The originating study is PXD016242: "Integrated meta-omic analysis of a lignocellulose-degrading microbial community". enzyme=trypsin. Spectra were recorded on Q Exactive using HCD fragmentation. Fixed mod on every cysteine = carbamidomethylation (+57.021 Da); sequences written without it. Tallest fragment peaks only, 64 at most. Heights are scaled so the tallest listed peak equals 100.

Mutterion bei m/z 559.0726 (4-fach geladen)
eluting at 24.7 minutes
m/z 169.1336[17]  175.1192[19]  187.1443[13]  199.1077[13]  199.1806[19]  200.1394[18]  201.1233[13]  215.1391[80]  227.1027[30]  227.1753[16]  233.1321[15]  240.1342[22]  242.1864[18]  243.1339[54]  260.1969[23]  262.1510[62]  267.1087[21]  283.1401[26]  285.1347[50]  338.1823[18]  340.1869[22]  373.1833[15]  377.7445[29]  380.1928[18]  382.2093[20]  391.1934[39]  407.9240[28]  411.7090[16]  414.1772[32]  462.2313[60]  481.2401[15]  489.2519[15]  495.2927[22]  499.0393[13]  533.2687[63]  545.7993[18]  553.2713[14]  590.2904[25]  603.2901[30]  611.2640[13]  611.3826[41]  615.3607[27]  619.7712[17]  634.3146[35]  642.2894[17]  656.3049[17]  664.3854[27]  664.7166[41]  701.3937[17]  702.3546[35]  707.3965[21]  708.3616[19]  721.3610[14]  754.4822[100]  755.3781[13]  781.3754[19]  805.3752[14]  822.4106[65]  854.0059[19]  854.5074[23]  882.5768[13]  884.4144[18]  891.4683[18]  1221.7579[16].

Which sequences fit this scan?
1. IEFHEVEKPELKPGQVLIK [0.99]

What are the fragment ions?
187.1443 y3++, 215.1391 a2, 242.1864 y2-H2O, 243.1339 b2, 260.1969 y2, 283.1401 internal-PGQ, 340.1869 internal-PEL, 377.7445 y7++, 382.2093 internal-PGQV, 407.9240 y11+++, 414.1772 internal-EFH, 495.2927 internal-PGQVL, 611.3826 y11++, 615.3607 y16+++, 656.3049 b5, 664.3854 y17+++, 664.7166 y17+++ isotope, 707.3965 y18+++, 754.4822 y7, 755.3781 b6, 854.0059 y15++, 854.5074 y15++ isotope, 882.5768 y8, 884.4144 b7, 1221.7579 y11

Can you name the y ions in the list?
y2, y3, y7, y8, y11, y15, y16, y17 and y18.

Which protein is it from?
Alcohol dehydrogenase GroES domain protein (Cthe_0388, A3DCE7, Acetivibrio thermocellus), residues 12 to 30.